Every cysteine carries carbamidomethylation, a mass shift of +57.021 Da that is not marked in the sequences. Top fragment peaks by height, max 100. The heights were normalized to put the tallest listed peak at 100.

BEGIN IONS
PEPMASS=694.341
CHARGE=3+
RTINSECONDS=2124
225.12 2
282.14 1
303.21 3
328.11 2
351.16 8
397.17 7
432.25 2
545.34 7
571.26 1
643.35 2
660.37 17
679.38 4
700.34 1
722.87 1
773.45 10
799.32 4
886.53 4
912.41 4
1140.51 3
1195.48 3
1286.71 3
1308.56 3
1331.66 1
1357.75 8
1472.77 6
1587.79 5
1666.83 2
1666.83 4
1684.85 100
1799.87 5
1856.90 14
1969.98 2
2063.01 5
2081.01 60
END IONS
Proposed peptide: (pyro)-ELGDPDDARDELIDLEKR
Confidence in the match: high
Competing matches: none in contention
PTMs: cyclisation to pyroglutamate on the N-terminus
Elemental formula: C87H141N25O34
Matched intensity: 89%
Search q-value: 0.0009
From protein: Lon protease (lon, B8GX12)
Position in protein: 236-253
Observed mass: 2080.001 Da
Interpreted peaks: 225.12 b2, 282.14 b3, 303.21 y2, 328.11 DPD internal, 397.17 b4, 432.25 y3, 545.34 y4, 660.37 y5, 679.38 y11++, 773.45 y6, 886.53 y7, 1195.48 b11, 1286.71 y10, 1308.56 b12, 1357.75 y11, 1472.77 y12, 1587.79 y13, 1666.83 y14-H2O, 1684.85 y14, 1799.87 y15, 1856.90 y16, 1969.98 y17, 2081.01 p

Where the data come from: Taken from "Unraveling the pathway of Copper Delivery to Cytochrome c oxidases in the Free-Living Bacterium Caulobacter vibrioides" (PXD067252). The sample was sourced from Caulobacter vibrioides NA1000. Recorded for this sample: strain: NA1000; material: whole cells. Digestion enzyme: trypsin. Mass spectrometer: timsTOF Pro.